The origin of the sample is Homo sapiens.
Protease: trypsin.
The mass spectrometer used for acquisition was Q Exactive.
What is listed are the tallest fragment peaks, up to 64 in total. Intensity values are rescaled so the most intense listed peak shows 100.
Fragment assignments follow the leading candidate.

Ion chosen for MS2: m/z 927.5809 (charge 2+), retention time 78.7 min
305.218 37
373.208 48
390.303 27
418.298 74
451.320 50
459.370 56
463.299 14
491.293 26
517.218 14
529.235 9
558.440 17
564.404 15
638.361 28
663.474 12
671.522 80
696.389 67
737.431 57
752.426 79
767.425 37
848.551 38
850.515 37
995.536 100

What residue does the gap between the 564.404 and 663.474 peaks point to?
Delta = 99.070; match: valine (V) (residue mass 99.068).

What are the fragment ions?
451.320 [y1+], 463.299 [a1+], 491.293 [b1+], 564.404 [y2+], 638.361 [b2+], 663.474 [y3+], 737.431 [b3+], 848.551 [y5+], 850.515 [b4+]

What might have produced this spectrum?
1. (+304.21)-WFVLGVGQVIK(+304.21) - 99%

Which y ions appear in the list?
y1, y2, y3 and y5.

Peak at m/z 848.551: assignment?
mz=848.551; ion=y5+; description=the last 5 residues (GQVIK), charge 1+

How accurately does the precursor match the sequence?
The m/z calculates to 927.5785, so the error is +2.6 ppm.